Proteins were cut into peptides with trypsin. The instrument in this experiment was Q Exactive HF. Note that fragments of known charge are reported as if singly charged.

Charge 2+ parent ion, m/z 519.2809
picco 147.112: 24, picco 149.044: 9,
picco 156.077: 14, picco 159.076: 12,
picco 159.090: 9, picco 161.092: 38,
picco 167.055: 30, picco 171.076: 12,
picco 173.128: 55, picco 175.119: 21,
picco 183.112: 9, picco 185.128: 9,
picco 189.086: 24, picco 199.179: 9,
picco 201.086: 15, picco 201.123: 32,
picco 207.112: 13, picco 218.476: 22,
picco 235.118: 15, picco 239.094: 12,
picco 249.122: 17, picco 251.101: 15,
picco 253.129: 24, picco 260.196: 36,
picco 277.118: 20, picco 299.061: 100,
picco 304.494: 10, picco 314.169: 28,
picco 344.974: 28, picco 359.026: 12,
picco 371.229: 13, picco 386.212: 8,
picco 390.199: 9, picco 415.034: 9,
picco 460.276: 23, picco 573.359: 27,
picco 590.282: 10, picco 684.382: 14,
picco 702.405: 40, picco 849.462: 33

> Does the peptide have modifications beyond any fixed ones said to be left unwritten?
None to report.

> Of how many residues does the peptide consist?
The peptide has 9 residues.

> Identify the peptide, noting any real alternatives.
{"TSFEIAELK": "99%"}

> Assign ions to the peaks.
147.112 [y1], 161.092 [a2], 171.076 [b2-18], 189.086 [b2], 260.196 [y2], 314.169 [internal EIA], 371.229 [y3-18], 390.199 [internal FEI], 460.276 [y4], 573.359 [y5], 684.382 [y6-18], 702.405 [y6], 849.462 [y7]

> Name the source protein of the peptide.
YEATS domain-containing protein 4 (YEATS4, O95619), residues 190 to 198.

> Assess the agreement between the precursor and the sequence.
Compared with the calculated m/z (519.2793), the error amounts to +3.1 ppm.

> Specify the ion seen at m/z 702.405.
m/z 702.405 is labelled y6, which refers to the last 6 residues (EIAELK), charge 1+.